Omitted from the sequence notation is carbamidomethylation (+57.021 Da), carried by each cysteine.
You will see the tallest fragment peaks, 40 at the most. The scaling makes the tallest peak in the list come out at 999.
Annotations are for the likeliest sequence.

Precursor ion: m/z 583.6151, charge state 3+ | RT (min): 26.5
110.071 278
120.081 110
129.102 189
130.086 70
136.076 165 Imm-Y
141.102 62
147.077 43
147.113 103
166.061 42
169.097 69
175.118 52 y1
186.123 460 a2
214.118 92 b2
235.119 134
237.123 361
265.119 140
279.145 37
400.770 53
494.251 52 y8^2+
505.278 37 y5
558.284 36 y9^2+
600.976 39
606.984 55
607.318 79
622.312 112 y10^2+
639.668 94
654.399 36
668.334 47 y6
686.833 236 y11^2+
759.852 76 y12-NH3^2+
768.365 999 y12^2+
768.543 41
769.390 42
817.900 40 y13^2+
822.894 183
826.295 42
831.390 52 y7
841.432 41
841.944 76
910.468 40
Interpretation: NVYEQQRYYGVSSR, very high, 99%
PTMs: none | Calculated mass: 1747.8278 Da | Share of listed intensity explained: 50% | Bond coverage: 10 of 13 | Protein: Protein bassoon (Bsn, O88737) | Protein's organism: Mus musculus | Order taken from the database: G10-S13

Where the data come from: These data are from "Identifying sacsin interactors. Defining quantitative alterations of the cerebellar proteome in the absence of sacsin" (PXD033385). The study's record names Homo sapiens and Mus musculus. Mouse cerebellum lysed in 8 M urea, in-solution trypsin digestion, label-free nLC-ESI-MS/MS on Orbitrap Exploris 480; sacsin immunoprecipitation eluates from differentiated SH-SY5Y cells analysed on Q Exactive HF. Experimental condition: strain: C57BL/6; material: cerebellum; genotype: wild type; extract: whole tissue lysate (8 M urea); method: Orbitrap Exploris 480. The peptides come from proteins digested with trypsin. Note that fragmentation was by HCD.